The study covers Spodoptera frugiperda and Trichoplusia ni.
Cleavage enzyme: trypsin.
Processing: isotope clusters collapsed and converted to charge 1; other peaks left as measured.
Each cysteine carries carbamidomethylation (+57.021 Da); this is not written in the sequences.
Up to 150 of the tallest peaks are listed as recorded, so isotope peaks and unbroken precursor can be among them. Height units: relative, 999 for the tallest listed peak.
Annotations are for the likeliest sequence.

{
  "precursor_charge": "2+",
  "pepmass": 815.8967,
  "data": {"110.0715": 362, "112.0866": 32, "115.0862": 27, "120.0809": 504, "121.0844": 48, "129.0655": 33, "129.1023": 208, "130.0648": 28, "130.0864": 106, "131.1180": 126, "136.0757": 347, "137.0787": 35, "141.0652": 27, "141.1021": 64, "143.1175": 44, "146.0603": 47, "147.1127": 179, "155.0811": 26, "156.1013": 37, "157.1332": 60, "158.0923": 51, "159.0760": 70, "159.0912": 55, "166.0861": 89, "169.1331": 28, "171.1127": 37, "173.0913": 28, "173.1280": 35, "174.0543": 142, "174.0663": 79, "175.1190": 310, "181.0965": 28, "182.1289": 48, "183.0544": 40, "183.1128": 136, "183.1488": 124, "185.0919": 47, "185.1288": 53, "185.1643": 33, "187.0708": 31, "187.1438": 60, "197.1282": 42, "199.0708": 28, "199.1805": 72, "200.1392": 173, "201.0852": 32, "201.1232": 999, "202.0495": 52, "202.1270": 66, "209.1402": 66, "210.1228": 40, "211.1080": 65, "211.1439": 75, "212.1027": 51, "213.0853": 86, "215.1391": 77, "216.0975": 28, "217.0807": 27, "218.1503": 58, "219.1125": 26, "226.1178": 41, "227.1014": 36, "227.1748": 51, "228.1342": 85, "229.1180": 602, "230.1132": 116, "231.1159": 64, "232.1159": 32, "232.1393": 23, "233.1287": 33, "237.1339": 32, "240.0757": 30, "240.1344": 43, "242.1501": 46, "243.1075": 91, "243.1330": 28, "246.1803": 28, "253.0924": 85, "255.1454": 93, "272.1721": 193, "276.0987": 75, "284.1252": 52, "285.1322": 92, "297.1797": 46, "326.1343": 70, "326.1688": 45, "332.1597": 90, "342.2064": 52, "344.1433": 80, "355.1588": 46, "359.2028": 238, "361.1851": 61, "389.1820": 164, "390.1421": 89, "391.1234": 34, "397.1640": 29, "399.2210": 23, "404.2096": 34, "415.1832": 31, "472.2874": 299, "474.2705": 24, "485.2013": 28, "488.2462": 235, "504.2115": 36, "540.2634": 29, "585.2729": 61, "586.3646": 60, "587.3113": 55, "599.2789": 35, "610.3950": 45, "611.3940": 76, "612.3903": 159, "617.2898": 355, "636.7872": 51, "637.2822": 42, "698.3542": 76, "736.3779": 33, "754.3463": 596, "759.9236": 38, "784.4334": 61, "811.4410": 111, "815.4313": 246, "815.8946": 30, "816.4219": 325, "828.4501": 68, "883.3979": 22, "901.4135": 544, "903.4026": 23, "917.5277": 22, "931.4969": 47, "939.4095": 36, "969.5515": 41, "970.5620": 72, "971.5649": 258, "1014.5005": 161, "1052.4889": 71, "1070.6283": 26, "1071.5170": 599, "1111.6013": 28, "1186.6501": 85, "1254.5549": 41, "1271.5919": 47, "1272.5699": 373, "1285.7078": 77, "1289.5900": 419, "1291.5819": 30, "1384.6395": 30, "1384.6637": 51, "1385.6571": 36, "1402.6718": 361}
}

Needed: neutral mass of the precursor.
Computed: 1629.779 Da. Method: (m/z − 1.00728) × 2.

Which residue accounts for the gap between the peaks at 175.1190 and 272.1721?
It works out to 97.0531, which fits proline (P) (residue mass 97.0528).

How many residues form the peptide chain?
Residue count: 13.

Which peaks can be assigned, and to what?
110.0715 (H immonium) | 112.0866 (R-NH3 immonium) | 120.0809 (F immonium) | 121.0844 (F immonium+i) | 143.1175 (int. GL-CO) | 158.0923 (y1-NH3) | 159.0912 (W immonium) | 171.1127 (int. GL) | 175.1190 (y1) | 185.0919 (int. SP) | 199.0708 (int. ES-H2O) | 199.1805 (int. II-CO) | 201.1232 (a2) | 202.1270 (a2+i) | 211.1080 (b2-H2O) | 217.0807 (int. ES) | 227.1748 (int. II) | 229.1180 (b2) | 255.1454 (y2-NH3) | 272.1721 (y2) | 276.0987 (int. W[Dioxidation]G) | 285.1322 (int. FH) | 332.1597 (int. IW[Dioxidation]) | 342.2064 (b3) | 359.2028 (y3) | 389.1820 (int. IW[Dioxidation]G) | 488.2462 (y4) | 599.2789 (b5-H2O) | 617.2898 (b5) | 754.3463 (y6) | 815.8946 (prec²⁺) | 883.3979 (y7-H2O) | 901.4135 (y7) | 1014.5005 (b8) | 1071.5170 (y9) | 1271.5919 (y10-H2O) | 1272.5699 (b10) | 1289.5900 (y10) | 1384.6637 (y11-H2O) | 1385.6571 (y11-H2O+i) | 1402.6718 (y11)

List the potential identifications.
1. DIIW[Dioxidation]GLFHEESPR, probability 0.90